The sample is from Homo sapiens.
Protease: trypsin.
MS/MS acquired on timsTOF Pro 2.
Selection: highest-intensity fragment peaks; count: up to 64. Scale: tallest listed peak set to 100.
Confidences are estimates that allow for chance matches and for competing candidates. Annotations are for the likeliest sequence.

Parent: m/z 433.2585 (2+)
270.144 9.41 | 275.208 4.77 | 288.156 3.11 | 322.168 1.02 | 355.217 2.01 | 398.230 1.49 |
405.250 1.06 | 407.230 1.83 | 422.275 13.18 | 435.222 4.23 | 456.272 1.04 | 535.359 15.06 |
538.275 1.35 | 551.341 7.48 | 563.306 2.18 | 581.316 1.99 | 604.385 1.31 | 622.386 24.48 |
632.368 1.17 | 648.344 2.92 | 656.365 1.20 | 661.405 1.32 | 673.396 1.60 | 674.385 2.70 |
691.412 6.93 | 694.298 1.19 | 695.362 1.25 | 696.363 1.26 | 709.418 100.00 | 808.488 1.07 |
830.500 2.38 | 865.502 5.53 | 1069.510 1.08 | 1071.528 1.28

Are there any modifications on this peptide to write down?
No modification to report.

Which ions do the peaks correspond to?
275.208: y2 +KK, 422.275: y3 +F, 535.359: y4 +L, 622.386: y5 +S, 709.418: y6 +S, 355.217: y6²⁺, 808.488: y7 +V, 405.250: y3-NH3, 604.385: y5-H2O, 691.412: y6-H2O, 270.144: SSL-H2O internal, 288.156: SSL internal, 435.222: SSLF internal

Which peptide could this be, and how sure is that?
GVSSLFKK - 99%

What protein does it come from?
Guanylate-binding protein 6 (GBP6, Q6ZN66), residues 621 to 628.

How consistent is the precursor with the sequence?
The expected m/z is 433.2607, making the error -5.1 ppm.

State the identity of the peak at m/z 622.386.
That's y5 at m/z 622.386, in other words the last 5 residues (SLFKK), charge 1+.

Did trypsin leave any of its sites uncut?
The number of missed sites is 1: after K7.